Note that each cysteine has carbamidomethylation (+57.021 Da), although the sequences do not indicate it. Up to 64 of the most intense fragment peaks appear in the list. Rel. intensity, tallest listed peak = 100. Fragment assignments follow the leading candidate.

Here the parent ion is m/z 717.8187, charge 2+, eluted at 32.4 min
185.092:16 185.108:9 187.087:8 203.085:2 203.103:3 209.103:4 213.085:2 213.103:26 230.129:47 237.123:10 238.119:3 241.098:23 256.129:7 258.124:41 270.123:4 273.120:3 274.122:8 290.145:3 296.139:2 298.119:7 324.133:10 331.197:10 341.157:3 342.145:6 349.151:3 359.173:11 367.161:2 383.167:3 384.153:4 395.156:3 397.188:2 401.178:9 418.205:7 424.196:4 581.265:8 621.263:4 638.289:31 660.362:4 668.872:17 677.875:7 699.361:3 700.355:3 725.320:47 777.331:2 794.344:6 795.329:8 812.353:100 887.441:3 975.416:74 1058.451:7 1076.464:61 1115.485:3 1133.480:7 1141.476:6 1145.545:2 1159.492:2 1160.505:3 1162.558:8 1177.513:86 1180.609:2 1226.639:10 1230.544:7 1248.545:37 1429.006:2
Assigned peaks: y2 +DR (290.145), y3 +Q (418.205), y4 +Y (581.265), y5 +G (638.289), y6 +S (725.320), y7 +S (812.353), y8 +Y (975.416), y9 +T (1076.464), y10 +T (1177.513), y11 +A (1248.545), b2 +WA (258.124), b3 +T (359.173), y2-NH3 (273.120), y3-NH3 (401.178), y5-NH3 (621.263), y7-H2O (794.344), y7-NH3 (795.329), y9-H2O (1058.451), y10-H2O (1159.492), y11-H2O (1230.544), b3-H2O (341.157), a2 (230.129), internal TT-H2O (185.092), internal TT (203.103), internal GYQ (349.151), internal YSSG (395.156)
Best hit: WATTYSSGYQDR - very high, 99%
Modifications: none
Monoisotopic mass: 1433.6212 Da
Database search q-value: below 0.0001
Protein: Uncharacterized protein (LMXM_28_0740, E9AZN6)
Location: 310-321
Protein's organism: Leishmania mexicana
Neutral mass: 1433.623 Da

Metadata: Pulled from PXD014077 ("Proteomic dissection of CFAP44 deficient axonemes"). Material from Leishmania mexicana MHOM/GT/2001/U1103 was analysed. Sample conditions: strain: MHOM/GT/2001/U1103 Cas9 T7; material: flagellar skeletons (axonemes) of promastigotes; genotype: parental (Cas9 T7); extract: detergent- and salt-insoluble flagellar skeleton fraction. Cleavage enzyme: trypsin. Fragmentation: HCD; instrument: Q Exactive.